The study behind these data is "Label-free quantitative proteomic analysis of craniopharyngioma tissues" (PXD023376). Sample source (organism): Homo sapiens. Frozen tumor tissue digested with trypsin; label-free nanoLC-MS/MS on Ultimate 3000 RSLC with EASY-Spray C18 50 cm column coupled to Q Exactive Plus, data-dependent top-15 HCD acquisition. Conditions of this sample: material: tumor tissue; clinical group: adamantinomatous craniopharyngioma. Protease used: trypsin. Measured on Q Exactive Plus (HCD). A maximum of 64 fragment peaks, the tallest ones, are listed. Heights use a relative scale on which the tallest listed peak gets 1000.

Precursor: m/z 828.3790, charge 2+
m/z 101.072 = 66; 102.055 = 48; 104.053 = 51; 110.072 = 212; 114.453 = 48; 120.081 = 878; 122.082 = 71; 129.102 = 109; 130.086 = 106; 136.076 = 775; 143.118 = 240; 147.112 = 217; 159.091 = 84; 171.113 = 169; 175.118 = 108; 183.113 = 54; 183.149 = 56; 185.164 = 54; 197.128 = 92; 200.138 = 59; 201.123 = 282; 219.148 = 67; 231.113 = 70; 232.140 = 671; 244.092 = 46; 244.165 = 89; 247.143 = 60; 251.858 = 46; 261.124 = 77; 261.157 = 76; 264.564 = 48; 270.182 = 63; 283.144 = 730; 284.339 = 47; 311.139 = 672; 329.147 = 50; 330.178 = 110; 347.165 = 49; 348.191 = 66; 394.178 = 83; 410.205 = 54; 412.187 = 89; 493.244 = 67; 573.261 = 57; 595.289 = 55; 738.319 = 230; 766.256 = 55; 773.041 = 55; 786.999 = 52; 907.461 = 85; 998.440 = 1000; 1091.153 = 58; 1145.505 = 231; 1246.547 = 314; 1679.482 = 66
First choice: YFVTFPYPYMN[Deamidated]GR (confidence 99%)
Modified residues: deamidation on N11 | Calculated mass: 1654.7490 Da | Backbone bonds with an ion: 8 of 12 | Protein match: Leucine--tRNA ligase, cytoplasmic (LARS1, Q9P2J5) | Location: 46-58 | Measured neutral mass: 1654.743 Da | Stretches of unproven order: Y1-F2, P6-Y7, P8-M10
Fragment annotation: M immonium 104.053, F immonium 120.081, Y immonium 136.076, y1 175.118, int(VT-H2O) 183.113, int(VT) 201.123, int(FV-CO) 219.148, y2 232.140, int(FV) 247.143, int(PY) 261.124, a2 283.144, b2 311.139, int(FVT-H2O) 330.178, y3 347.165, int(FVT) 348.191, b3 410.205, b4-H2O 493.244, y9++ 573.261, y6 738.319, y8 998.440, y9 1145.505, y10 1246.547